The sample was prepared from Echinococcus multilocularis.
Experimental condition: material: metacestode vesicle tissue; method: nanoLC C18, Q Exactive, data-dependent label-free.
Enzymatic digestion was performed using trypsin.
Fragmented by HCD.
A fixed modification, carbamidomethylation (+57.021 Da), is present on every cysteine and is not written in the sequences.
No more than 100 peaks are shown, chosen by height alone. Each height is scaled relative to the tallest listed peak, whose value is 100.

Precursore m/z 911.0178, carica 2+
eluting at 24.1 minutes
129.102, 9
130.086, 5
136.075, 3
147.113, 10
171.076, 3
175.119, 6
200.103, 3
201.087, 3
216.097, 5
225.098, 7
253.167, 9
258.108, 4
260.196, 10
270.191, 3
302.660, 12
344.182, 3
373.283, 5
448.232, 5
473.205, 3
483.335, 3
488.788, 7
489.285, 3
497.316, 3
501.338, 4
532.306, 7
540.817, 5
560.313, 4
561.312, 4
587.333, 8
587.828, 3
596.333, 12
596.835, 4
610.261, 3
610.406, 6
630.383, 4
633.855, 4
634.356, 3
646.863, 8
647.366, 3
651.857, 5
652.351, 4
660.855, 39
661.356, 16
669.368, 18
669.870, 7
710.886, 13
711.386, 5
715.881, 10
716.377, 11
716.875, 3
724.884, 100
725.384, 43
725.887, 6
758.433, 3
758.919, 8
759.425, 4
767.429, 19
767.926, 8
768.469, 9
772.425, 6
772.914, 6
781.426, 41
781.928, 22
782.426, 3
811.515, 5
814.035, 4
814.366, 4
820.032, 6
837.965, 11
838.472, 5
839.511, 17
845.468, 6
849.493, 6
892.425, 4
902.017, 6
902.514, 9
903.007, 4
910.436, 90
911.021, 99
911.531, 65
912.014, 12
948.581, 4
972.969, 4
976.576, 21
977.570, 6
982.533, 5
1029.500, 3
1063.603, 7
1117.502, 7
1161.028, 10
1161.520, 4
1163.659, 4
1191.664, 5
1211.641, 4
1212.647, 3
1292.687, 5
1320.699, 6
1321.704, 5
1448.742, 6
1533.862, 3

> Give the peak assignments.
129.102 (y1-H2O) | 130.086 (y1-NH3) | 147.113 (y1) | 216.097 (int SQ) | 225.098 (int HS) | 253.167 (b2-NH3) | 258.108 (int QE) | 260.196 (y2) | 270.191 (b2) | 373.283 (y3) | 488.788 (b9²⁺) | 489.285 (b9²⁺ M+1) | 497.316 (b4) | 501.338 (y4) | 532.306 (b10²⁺) | 587.333 (b11-H2O²⁺) | 587.828 (b11-NH3²⁺) | 596.333 (b11²⁺) | 596.835 (b11²⁺ M+1) | 610.406 (b5) | 630.383 (y5) | 651.857 (b12-H2O²⁺) | 652.351 (b12-NH3²⁺) | 660.855 (b12²⁺) | 661.356 (b12²⁺ M+1) | 715.881 (b13-H2O²⁺) | 716.377 (b13-NH3²⁺) | 716.875 (b13-NH3²⁺ M+1) | 724.884 (b13²⁺) | 725.384 (b13²⁺ M+1) | 725.887 (b13²⁺ M+2) | 758.433 (y6) | 767.429 (y14-H2O²⁺) | 767.926 (y14-H2O²⁺ M+1) | 768.469 (b7) | 772.425 (b14-H2O²⁺) | 772.914 (b14-NH3²⁺) | 781.426 (b14²⁺) | 781.928 (b14²⁺ M+1) | 782.426 (b14²⁺ M+2) | 811.515 (a8) | 837.965 (b15²⁺) | 838.472 (b15²⁺ M+1) | 839.511 (b8) | 845.468 (y7) | 902.017 (precursor-H2O²⁺) | 902.514 (precursor-NH3²⁺) | 911.021 (precursor²⁺) | 976.576 (b9) | 982.533 (y8) | 1063.603 (b10) | 1163.659 (a11) | 1191.664 (b11) | 1211.641 (y11) | 1212.647 (y11 M+1) | 1320.699 (b12) | 1321.704 (b12 M+1) | 1448.742 (b13) | 1533.862 (y14-H2O)

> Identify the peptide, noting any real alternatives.
IRVQISAAHSQEQIIK
ID confidence: very strong

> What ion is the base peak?
The m/z 724.884 peak is b13²⁺, meaning the first 13 residues (IRVQISAAHSQEQ), charge 2+.

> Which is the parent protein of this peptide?
2 amino 3 ketobutyrate coenzyme A ligase (EmuJ_000107200, A0A087VY86), residues 390 to 405.

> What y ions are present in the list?
y1, y2, y3, y4, y5, y6, y7, y8 and y11.